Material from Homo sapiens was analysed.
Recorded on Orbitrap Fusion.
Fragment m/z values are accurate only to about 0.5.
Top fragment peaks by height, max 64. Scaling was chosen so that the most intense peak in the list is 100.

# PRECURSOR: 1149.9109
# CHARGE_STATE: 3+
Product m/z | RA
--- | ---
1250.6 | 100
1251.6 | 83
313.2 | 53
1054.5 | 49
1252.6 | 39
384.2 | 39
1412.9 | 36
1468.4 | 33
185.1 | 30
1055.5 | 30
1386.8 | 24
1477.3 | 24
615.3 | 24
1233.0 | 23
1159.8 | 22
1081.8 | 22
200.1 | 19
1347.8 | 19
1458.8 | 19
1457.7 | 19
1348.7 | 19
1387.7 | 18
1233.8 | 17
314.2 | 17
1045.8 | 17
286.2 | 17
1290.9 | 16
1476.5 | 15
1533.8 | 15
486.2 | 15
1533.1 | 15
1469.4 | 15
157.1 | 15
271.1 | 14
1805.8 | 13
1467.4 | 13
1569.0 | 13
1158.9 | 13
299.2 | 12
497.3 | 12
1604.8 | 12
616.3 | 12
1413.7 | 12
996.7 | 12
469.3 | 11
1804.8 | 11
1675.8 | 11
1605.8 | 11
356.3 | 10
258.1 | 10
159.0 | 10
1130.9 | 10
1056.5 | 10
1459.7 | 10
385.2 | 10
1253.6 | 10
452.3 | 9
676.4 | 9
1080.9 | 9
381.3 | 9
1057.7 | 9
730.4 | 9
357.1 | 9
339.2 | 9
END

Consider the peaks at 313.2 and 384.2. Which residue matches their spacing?
Between the peaks lies a gap of 71.0, matching alanine (A), for which the residue mass is 71.0.

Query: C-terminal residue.
R, that is, arginine.

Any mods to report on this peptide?
Yes. On the peptide: a heavy SILAC label on K20 and a heavy SILAC label on R31.

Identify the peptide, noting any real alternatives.
  LAQALQEDDFGVAWVEAFAK[Label:13C(6)15N(2)]PVPQVDEAETR[Label:13C(6)15N(4)] (99%)

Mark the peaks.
{"1250.6": "y11", "1251.6": "y11 iso1", "313.2": "b3", "1054.5": "y9", "384.2": "b4", "185.1": "y1 or b2", "1055.5": "y9 iso1", "1386.8": "y12", "615.3": "y5", "1233.0": "y22 2+", "1347.8": "y24 2+", "1458.8": "y13 iso1", "1457.7": "y13", "1387.7": "y12 iso1", "1045.8": "y18 2+ or y28 3+", "286.2": "y2", "1476.5": "y26 2+", "486.2": "y4", "1533.1": "y27 2+", "157.1": "a2 or b3 2+", "1805.8": "y16 iso1", "1467.4": "y26-H2O 2+", "1158.9": "y21 2+", "497.3": "b5", "1604.8": "y14", "616.3": "y5 iso1", "469.3": "a5 or y4-NH3", "1804.8": "y16", "1675.8": "y15", "1605.8": "y14 iso1", "356.3": "a4", "159.0": "W immonium", "1130.9": "y20 2+", "385.2": "b4 iso1", "1080.9": "y19 2+", "730.4": "y6"}